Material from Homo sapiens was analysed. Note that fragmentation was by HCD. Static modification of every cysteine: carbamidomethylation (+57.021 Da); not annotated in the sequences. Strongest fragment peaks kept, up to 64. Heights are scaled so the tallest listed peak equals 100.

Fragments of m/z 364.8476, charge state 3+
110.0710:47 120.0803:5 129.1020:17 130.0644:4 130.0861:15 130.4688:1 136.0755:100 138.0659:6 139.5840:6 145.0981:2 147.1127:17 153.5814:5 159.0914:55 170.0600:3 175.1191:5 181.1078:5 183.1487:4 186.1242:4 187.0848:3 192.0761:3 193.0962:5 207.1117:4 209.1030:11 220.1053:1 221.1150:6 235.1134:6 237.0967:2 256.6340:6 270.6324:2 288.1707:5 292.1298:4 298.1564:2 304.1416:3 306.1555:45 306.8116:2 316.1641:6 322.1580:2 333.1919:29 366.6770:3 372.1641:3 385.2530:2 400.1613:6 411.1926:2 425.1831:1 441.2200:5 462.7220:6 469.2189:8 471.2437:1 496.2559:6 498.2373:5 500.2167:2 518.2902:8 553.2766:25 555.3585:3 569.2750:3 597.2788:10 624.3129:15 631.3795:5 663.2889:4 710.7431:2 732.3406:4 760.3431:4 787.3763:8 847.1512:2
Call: PAHYAGYWK - high, 99%
Modified residues: none
Chemical formula: C54H69N13O12
Calculated mass: 1091.5189 Da
Matched intensity: 77%
Cleavages seen: 8 of 8
Precursor neutral mass: 1091.521 Da
Order not fixed by the main ion series: none
Peak assignments:
110.0710 47 imm. H
120.0803 5 ?
129.1020 17 y1-H2O
130.0644 4 ?
130.0861 15 y1-NH3
130.4688 1 ?
136.0755 100 imm. Y
138.0659 6 ?
139.5840 6 ?
145.0981 2 ?
147.1127 17 y1
153.5814 5 b3²⁺
159.0914 55 imm. W
170.0600 3 ?
175.1191 5 ?
181.1078 5 AH-CO internal
183.1487 4 ?
186.1242 4 ?
187.0848 3 ?
192.0761 3 ?
193.0962 5 ?
207.1117 4 ?
209.1030 11 AH internal
220.1053 1 ?
221.1150 6 ?
235.1134 6 b4²⁺
237.0967 2 ?
256.6340 6 ?
270.6324 2 b5²⁺
288.1707 5 ?
292.1298 4 YAG internal
298.1564 2 ?
304.1416 3 ?
306.1555 45 b3
306.8116 2 ?
316.1641 6 y2-NH3
322.1580 2 ?
333.1919 29 y2
366.6770 3 ?
372.1641 3 AHY internal
385.2530 2 ?
400.1613 6 ?
411.1926 2 ?
425.1831 1 ?
441.2200 5 ?
462.7220 6 y7²⁺
469.2189 8 b4
471.2437 1 ?
496.2559 6 y3
498.2373 5 y8²⁺
500.2167 2 ?
518.2902 8 ?
553.2766 25 y4
555.3585 3 ?
569.2750 3 ?
597.2788 10 b6
624.3129 15 y5
631.3795 5 ?
663.2889 4 ?
710.7431 2 ?
732.3406 4 a7
760.3431 4 b7
787.3763 8 y6
847.1512 2 ?